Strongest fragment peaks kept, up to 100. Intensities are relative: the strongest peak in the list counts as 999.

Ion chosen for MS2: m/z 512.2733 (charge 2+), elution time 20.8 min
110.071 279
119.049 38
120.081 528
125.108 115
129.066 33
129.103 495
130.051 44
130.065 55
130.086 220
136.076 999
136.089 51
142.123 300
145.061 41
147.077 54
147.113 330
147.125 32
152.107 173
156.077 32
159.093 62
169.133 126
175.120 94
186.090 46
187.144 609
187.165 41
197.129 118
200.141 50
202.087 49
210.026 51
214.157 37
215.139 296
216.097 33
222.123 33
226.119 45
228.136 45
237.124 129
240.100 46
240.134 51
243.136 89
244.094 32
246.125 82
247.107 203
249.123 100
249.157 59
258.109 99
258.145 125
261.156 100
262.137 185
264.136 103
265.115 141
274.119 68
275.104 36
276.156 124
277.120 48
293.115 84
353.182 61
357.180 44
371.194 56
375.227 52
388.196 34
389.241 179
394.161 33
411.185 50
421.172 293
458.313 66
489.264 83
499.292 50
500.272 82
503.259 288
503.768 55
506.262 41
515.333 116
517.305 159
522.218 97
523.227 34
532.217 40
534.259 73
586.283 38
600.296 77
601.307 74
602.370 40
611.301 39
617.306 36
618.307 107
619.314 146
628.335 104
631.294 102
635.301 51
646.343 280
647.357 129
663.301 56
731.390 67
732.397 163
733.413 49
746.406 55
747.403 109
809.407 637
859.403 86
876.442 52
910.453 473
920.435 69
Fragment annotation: 129.103 (y1-H2O) | 130.086 (y1-NH3) | 136.076 (Imm-Y) | 147.113 (y1) | 187.144 (a2) | 197.129 (b2-H2O) | 215.139 (b2) | 240.100 (internal EQ-H2O) | 243.136 (internal IE) | 258.109 (internal EQ) | 258.145 (y2-H2O) | 275.104 (internal YE-H2O) | 276.156 (y2) | 293.115 (internal YE) | 353.182 (internal EQI-H2O) | 371.194 (internal EQI) | 389.241 (y3) | 394.161 (internal TYE) | 421.172 (internal YEQ) | 499.292 (y4-H2O) | 500.272 (y4-NH3) | 522.218 (internal TYEQ) | 628.335 (y5-H2O) | 635.301 (b5) | 646.343 (y5) | 809.407 (y6) | 910.453 (y7)
Leading candidate: LTYEQIEK, 99%
Monoisotopic mass: 1022.5284 Da
Matched intensity: 49%
Bond coverage: 6 of 7
Residues the ladder does not order: E4-Q5
Looks chimeric with: QYLENIDK, charge 2, m/z 511.76; its peaks: 375.227 (y3) | 534.259 (b4) | 618.307 (y5) | 731.390 (y6)

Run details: Experimental condition: organism: Plasmodium falciparum; strain: NF54; extract: streptavidin pull-down of biotinylated proteins; method: nanoLC-MS/MS Orbitrap Exploris 480 DDA positive mode. Proteins were cut into peptides with trypsin. Peptide fragmentation: HCD.